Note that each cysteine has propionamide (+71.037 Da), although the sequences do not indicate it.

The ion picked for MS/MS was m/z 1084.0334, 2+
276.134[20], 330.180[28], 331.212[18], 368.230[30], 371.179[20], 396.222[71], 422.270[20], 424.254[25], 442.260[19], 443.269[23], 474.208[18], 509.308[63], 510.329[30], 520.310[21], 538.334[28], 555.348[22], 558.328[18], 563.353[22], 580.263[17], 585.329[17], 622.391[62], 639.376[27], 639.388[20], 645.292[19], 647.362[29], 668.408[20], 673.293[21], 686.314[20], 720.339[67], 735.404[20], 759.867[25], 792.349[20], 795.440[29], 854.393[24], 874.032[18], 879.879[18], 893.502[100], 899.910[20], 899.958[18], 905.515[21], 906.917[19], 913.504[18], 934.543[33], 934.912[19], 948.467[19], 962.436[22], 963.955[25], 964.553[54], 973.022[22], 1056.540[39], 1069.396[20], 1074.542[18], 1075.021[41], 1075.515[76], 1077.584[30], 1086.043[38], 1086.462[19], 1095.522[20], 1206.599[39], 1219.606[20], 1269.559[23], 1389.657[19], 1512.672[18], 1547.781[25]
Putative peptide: QLLSLTNQCFDIEEEVSK 0.90
Modifications: only the fixed ones
Molecular formula: C93H151N23O34S
Precursor error: +0.4 ppm
Source protein: Serine/threonine-protein kinase TBK1 (TBK1, Q9UHD2)
Order not fixed by the main ion series: Q1-L3, T6-Q8, D11-I12, E13-K18
Annotated peaks:
276.134[20] unknown, 330.180[28] unknown, 331.212[18] unknown, 368.230[30] unknown, 371.179[20] unknown, 396.222[71] unknown, 422.270[20] unknown, 424.254[25] b4-H2O, 442.260[19] b4, 443.269[23] unknown, 474.208[18] unknown, 509.308[63] unknown, 510.329[30] unknown, 520.310[21] unknown, 538.334[28] unknown, 555.348[22] b5, 558.328[18] unknown, 563.353[22] unknown, 580.263[17] unknown, 585.329[17] unknown, 622.391[62] unknown, 639.376[27] b6-NH3, 639.388[20] unknown, 645.292[19] unknown, 647.362[29] unknown, 668.408[20] unknown, 673.293[21] unknown, 686.314[20] unknown, 720.339[67] y6, 735.404[20] unknown, 759.867[25] unknown, 792.349[20] unknown, 795.440[29] unknown, 854.393[24] y14-H2O^2, 874.032[18] unknown, 879.879[18] unknown, 893.502[100] unknown, 899.910[20] unknown, 899.958[18] unknown, 905.515[21] unknown, 906.917[19] y15^2, 913.504[18] unknown, 934.543[33] unknown, 934.912[19] unknown, 948.467[19] unknown, 962.436[22] unknown, 963.955[25] unknown, 964.553[54] unknown, 973.022[22] unknown, 1056.540[39] unknown, 1069.396[20] unknown, 1074.542[18] unknown, 1075.021[41] prec-H2O^2, 1075.515[76] prec-NH3^2, 1077.584[30] unknown, 1086.043[38] unknown, 1086.462[19] unknown, 1095.522[20] y9, 1206.599[39] unknown, 1219.606[20] b10, 1269.559[23] y10, 1389.657[19] unknown, 1512.672[18] unknown, 1547.781[25] unknown

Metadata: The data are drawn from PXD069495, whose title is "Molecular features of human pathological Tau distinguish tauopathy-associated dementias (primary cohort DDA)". Taxon: Homo sapiens. Recorded for this sample: material: cerebral cortex; clinical group: chronic traumatic encephalopathy; extract: sarkosyl-insoluble fraction. Cleavage enzyme: trypsin. Instrument | timsTOF Pro.